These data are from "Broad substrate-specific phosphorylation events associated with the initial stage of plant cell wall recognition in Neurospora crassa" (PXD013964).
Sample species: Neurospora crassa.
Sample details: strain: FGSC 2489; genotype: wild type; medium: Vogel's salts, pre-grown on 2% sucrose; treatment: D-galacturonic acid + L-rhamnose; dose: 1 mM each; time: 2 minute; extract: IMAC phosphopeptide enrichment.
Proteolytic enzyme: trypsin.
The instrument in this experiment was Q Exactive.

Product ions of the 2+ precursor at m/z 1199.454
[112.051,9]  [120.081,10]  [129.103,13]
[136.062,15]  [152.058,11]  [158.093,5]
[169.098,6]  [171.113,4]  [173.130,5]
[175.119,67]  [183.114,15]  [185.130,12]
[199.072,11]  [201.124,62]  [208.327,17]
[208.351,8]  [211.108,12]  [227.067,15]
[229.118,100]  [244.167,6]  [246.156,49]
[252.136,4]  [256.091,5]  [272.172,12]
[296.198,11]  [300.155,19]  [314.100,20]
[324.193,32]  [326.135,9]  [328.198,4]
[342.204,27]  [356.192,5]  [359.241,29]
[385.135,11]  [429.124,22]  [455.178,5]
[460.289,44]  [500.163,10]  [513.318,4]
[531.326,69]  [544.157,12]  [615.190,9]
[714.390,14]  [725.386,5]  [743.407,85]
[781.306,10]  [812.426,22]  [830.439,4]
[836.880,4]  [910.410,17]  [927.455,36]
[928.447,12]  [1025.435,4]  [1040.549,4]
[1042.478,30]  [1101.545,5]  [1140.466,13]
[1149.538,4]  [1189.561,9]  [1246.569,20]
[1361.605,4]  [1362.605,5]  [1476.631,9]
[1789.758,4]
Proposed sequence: EVIADS[Phospho]EDDGFDDS[Phospho]PDATLAR
Conf.: confident, 99%
Also possible: none in contention
PTMs: phosphorylation on S6 and phosphorylation on S14
Formula: C92H142N24O47P2
Calculated mass: 2396.8934 Da
Bonds covered: 11 of 20
Protein match: DNA repair protein RAD16 (rad16, Q1K7P1)
Position in protein: 189-209
Organism: Neurospora crassa
Measured neutral mass: 2396.893 Da
Peak assignments: 120.081 imm F; 158.093 y(1)-NH3; 175.119 y(1); 185.130 internal IA; 201.124 a(2); 211.108 b(2)-H2O; 229.118 b(2); 246.156 y(2); 300.155 internal IAD; 324.193 b(3)-H2O; 342.204 b(3); 359.241 y(3); 460.289 y(4); 513.318 y(5)-H2O; 531.326 y(5); 725.386 y(7)-H2O; 743.407 y(7); 812.426 y(8)-H3PO4; 910.410 y(8); 927.455 y(9)-H3PO4; 1025.435 y(9); 1042.478 y(10)-H3PO4; 1140.466 y(10); 1189.561 y(11)-H3PO4; 1246.569 y(12)-H3PO4; 1361.605 y(13)-H3PO4; 1362.605 y(13)-H3PO4 isotope; 1476.631 y(14)-H3PO4